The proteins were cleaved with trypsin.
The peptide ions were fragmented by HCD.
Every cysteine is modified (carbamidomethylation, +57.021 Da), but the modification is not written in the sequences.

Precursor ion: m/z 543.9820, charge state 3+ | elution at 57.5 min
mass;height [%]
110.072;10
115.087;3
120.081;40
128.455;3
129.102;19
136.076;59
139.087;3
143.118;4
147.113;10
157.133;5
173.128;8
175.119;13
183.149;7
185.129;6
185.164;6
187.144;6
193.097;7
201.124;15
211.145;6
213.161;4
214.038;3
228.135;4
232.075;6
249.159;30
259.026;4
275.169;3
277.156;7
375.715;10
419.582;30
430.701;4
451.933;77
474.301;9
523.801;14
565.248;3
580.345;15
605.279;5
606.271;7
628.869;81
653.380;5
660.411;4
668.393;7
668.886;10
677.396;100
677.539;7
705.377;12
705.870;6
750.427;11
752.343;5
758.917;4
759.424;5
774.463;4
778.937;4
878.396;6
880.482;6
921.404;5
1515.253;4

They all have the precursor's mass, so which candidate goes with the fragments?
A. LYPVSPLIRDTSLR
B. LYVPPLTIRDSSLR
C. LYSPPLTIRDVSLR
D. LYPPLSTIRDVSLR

Answer: D, LYPPLSTIRDVSLR.

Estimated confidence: 99%
Fragment assignments: 175.119 -> y1 +R; 474.301 -> y4 +VSL; 523.801 -> y9++; 580.345 -> y10++ +L; 628.869 -> y11++ +P; 419.582 -> y11+++; 677.396 -> y12++ +P; 451.933 -> y12+++; 758.917 -> y13++ +Y; 277.156 -> b2 +LY; 668.393 -> y12-H2O++; 668.886 -> y12-NH3++; 750.427 -> y13-NH3++; 249.159 -> a2; 173.128 -> internal LS-CO; 183.149 -> internal PL-CO; 201.124 -> internal LS; 211.145 -> internal PL; 136.076 -> Imm-Y; 759.424 -> y13++ isotope